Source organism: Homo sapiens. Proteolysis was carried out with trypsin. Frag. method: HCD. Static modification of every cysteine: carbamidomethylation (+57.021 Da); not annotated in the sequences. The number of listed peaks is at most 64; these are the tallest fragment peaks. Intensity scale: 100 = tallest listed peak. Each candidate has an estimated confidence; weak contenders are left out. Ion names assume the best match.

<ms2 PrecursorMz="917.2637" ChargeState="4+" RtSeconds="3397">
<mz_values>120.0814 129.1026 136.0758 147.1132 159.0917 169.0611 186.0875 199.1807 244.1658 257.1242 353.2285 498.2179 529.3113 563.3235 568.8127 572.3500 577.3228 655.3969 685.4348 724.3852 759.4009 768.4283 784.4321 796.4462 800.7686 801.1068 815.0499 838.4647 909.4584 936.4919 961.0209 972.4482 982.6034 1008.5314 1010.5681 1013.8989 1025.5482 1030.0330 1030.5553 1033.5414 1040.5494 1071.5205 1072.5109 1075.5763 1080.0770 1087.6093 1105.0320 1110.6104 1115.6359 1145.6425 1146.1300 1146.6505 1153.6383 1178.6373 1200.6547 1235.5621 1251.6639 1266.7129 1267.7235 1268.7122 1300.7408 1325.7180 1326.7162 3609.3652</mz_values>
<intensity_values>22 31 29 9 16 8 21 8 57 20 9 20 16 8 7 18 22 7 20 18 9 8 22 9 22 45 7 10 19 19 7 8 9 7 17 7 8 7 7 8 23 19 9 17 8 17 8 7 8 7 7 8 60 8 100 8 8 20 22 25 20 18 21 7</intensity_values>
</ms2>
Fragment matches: 147.1132 y1, 244.1658 y2, 529.3113 y4, 1268.7122 y11, 1325.7180 y12, 1087.6093 y20^2, 768.4283 y21^3, 1200.6547 y22^2, 800.7686 y22^3, 838.4647 y23^3, 186.0875 b2, 257.1242 b3, 1040.5494 b9, 1153.6383 b10, 577.3228 b10^2, 1266.7129 b11, 129.1026 y1-H2O, 1251.6639 y11-NH3, 169.0611 b2-NH3, 568.8127 b10-NH3^2, 498.2179 int(PEGVD), 120.0814 imm(F), 159.0917 imm(W), 801.1068 y22^3 13C, 1267.7235 b11 13C, 1326.7162 y12 13C
Best match: GQALLEKWNLIPEGVDILITHGPPLGFLDWVPK (0.90)
Calculated monoisotopic mass: 3665.0021 Da | Matched intensity: 60% | Protein: Metallophosphoesterase domain-containing protein 1 (MPPED1, O15442) | Position in protein: 225-257 | Observed mass: 3665.026 Da